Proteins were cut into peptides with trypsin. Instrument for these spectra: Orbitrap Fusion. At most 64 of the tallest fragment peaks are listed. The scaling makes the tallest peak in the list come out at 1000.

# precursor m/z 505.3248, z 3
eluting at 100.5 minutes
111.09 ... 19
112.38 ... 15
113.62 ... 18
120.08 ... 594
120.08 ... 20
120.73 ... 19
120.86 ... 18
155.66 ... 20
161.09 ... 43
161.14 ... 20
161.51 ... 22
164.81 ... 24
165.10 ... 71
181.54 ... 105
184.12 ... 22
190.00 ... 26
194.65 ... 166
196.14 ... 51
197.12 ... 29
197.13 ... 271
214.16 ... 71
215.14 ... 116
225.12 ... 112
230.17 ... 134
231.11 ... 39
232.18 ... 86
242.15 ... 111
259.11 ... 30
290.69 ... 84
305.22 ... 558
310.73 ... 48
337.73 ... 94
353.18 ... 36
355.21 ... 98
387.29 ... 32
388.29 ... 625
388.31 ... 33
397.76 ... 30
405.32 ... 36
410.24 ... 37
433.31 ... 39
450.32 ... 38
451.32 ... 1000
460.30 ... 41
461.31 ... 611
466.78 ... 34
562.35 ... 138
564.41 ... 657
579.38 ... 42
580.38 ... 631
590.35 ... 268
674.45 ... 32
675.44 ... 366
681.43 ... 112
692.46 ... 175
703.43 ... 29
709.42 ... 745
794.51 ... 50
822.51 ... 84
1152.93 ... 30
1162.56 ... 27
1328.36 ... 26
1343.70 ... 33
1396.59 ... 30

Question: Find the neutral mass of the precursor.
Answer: Multiplying (m/z − 1.00728) by 3 gives a neutral mass of 1512.953 Da.

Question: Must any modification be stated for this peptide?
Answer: Yes, namely a TMTpro tag on K2 and a TMTpro tag on K7.

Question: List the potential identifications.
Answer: {"FK[TMTpro]ELQIK[TMTpro]": 0.95}

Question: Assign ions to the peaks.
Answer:
120.08 → immonium F
214.16 → int(LQ-CO)
242.15 → int(LQ)
290.69 → b2^2
305.22 → tag ion
355.21 → b3^2
433.31 → y1-H2O
451.32 → y1
466.78 → b5-H2O^2
562.35 → int(K[TMTpro]E)
564.41 → y2
580.38 → b2
674.45 → y3-H2O
675.44 → y3-NH3
681.43 → a3
692.46 → y3
709.42 → b3
794.51 → a4
822.51 → b4

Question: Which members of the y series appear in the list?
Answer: y1, y2 and y3.

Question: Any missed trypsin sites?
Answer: The sequence shows 1: after K2.

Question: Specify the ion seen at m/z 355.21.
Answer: The peak at m/z 355.21 belongs to b3^2, i.e. the first 3 residues (FKE), charge 2+.

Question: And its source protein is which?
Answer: Neurabin-2 (Ppp1r9b, Q6R891), residues 671 to 677; it is shared, with other genes numbering 2.